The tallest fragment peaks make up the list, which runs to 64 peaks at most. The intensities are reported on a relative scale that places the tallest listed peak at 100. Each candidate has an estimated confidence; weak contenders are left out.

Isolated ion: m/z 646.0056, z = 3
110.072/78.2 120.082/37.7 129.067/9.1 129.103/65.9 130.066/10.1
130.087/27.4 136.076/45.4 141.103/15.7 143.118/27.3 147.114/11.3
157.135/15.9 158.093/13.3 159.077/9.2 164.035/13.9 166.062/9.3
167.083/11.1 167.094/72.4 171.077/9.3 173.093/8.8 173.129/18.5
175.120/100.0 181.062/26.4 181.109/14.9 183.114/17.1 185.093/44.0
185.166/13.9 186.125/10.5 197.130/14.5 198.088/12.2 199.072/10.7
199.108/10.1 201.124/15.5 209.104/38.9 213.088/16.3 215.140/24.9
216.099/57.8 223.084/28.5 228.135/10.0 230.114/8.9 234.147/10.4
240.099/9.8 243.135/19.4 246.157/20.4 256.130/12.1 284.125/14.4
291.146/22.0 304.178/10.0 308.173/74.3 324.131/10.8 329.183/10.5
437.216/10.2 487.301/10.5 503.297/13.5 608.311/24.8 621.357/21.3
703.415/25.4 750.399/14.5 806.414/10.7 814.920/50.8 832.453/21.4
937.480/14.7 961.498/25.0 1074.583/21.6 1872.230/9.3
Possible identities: {"IH[+57.0215]EEEVRELQEQLAR": "speculative"}
Observed mass: 1934.995 Da
Annotated peaks: 175.12 is y1 +R; 246.16 is y2 +A; 487.30 is y4 +QL; 621.36 is y10²⁺; 750.40 is y12²⁺ +EE; 814.92 is y13²⁺ +E; 608.31 is y14³⁺ +H[+57.0215]; 308.17 is b2 +IH[+57.0215]; 437.22 is b3 +E; 158.09 is y1-NH3; 110.07 is immonium H

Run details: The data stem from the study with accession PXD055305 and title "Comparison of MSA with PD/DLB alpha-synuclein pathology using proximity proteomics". Origin (species): Homo sapiens. Recorded for this sample: material: post-mortem brain sections (striatum and midbrain, pooled); extract: streptavidin bead capture of BAR-biotinylated proteins. Cleavage enzyme: trypsin. Spectra from Orbitrap Fusion, fragmentation method HCD.